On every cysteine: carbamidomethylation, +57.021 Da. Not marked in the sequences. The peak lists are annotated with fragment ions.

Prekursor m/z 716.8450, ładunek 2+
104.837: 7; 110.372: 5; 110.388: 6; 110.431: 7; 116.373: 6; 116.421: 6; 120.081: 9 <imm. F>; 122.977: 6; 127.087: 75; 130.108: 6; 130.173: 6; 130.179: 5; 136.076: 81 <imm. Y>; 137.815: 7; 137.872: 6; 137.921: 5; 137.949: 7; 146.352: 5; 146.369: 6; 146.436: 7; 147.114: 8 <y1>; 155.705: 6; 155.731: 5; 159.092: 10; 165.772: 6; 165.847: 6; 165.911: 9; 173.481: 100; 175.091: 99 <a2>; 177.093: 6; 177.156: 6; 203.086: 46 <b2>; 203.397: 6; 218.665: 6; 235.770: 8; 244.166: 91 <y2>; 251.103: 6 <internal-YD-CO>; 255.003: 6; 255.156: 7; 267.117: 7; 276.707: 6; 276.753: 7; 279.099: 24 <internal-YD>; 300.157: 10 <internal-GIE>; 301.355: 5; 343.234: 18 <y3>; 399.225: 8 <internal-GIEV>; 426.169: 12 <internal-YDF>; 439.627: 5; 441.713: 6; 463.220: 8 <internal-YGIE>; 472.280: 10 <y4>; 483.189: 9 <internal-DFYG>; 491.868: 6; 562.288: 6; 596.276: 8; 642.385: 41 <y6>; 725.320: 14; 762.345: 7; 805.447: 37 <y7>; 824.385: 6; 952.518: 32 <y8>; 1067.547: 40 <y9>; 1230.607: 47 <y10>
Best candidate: AMYDFYGIEVPK
Est. probability: 99%
Mods: none; Molecular formula: C68H97N13O19S; Theoretical neutral mass: 1431.6744 Da; Matched intensity: 59%; Cleavages seen: 9 of 11; Neutral mass: 1431.675 Da; Residues the ladder does not order: A1-M2, G7-I8

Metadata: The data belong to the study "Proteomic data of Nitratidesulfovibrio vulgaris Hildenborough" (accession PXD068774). Sample source (organism): Nitratidesulfovibrio vulgaris str. Hildenborough. Conditions of this sample: strain: Hildenborough DSM 644; material: whole cell pellet; treatment: no sulfamethoxazole; dose: 0 µM; medium: hydrogen, acetate, sulfate; time: day 31, late stationary phase; extract: tryptic digest of crude extract. The protease used was trypsin. Instrument = Orbitrap Fusion; fragmentation = HCD.